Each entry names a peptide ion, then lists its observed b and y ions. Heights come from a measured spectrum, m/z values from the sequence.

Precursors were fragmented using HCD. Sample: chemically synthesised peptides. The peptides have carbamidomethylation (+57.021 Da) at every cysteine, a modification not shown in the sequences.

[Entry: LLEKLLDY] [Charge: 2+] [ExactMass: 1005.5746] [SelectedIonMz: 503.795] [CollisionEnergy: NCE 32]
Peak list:
182.081: 799 <y1>; 227.175: 529 <b2>; 297.108: 470 <y2>; 410.192: 70 <y3>; 484.313: 709 <b4>; 523.276: 90 <y4>; 597.397: 420 <b5>; 651.371: 270 <y5>; 710.481: 150 <b6>; 780.414: 999 <y6>
825.508: 220 <b7>; 893.498: 380 <y7>
$$$$

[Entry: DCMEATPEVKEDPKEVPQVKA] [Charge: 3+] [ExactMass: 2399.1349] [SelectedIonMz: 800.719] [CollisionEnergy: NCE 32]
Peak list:
218.150: 280 <y2>; 276.065: 999 <b2>; 317.218: 110 <y3>; 407.105: 200 <b3>; 449.771: 30 <y8^2>; 498.298: 350 <y9^2>; 536.148: 140 <b4>; 542.330: 500 <y5>; 607.185: 40 <b5>; 641.398: 100 <y6>
684.380: 40 <y12^2>; 708.233: 40 <b6>; 733.914: 90 <y13^2>; 798.436: 30 <y14^2>; 846.962: 460 <y15^2>; 897.486: 170 <y16^2>; 898.536: 60 <y8>; 933.004: 160 <y17^2>; 995.588: 390 <y9>; 997.526: 150 <y18^2>
1063.046: 140 <y19^2>; 1110.615: 50 <y10>; 1239.658: 40 <y11>; 1367.753: 40 <y12>; 1405.561: 50 <b12>
$$$$

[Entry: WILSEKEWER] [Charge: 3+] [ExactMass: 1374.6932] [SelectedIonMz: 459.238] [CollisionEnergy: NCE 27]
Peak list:
175.119: 70 <y1>; 300.171: 80 <b2>; 304.162: 40 <y2>; 374.193: 70 <y5^2>; 438.714: 50 <y6^2>; 482.230: 420 <y7^2>; 490.241: 140 <y3>; 538.772: 999 <y8^2>; 595.314: 440 <y9^2>; 619.283: 170 <y4>
747.378: 70 <y5>; 876.421: 40 <y6>; 963.453: 100 <y7>
$$$$

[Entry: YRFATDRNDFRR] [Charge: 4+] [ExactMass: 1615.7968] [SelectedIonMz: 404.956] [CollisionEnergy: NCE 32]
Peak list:
166.114: 10 <y2^2>; 175.119: 140 <y1>; 239.648: 999 <y3^2>; 297.161: 10 <y4^2>; 320.172: 50 <b2>; 354.183: 10 <y5^2>; 433.218: 20 <y10^3>; 455.730: 40 <b7^2>; 467.240: 40 <b3>; 512.752: 40 <b8^2>
538.277: 30 <b4>; 570.265: 539 <b9^2>; 754.352: 60 <b6>
$$$$

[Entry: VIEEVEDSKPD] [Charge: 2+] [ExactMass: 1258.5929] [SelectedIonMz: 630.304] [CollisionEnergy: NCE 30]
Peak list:
213.160: 949 <b2>; 231.098: 619 <y2>; 342.202: 180 <b3>; 359.193: 190 <y3>; 446.225: 270 <y4>; 471.245: 230 <b4>; 561.251: 170 <y5>; 690.294: 669 <y6>; 789.362: 310 <y7>; 918.405: 170 <y8>
1047.448: 999 <y9>
$$$$

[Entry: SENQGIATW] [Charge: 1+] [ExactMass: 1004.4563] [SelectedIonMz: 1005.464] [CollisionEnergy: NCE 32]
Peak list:
205.097: 180 <y1>; 217.082: 370 <b2>; 306.145: 340 <y2>; 331.125: 340 <b3>; 377.182: 60 <y3>; 459.183: 370 <b4>; 516.205: 999 <b5>; 629.289: 290 <b6>; 675.346: 40 <y6>; 700.326: 130 <b7>
801.374: 80 <b8>
$$$$

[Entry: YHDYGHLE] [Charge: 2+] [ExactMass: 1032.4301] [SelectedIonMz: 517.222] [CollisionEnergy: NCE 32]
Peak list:
148.060: 140 <y1>; 228.116: 120 <y4^2>; 261.145: 400 <y2>; 301.130: 969 <b2>; 387.154: 440 <b6^2>; 398.203: 150 <y3>; 416.156: 160 <b3>; 435.691: 999 <y7^2>; 443.696: 90 <b7^2>; 455.225: 140 <y4>
618.288: 210 <y5>; 636.241: 260 <b5>; 733.315: 609 <y6>; 870.374: 110 <y7>
$$$$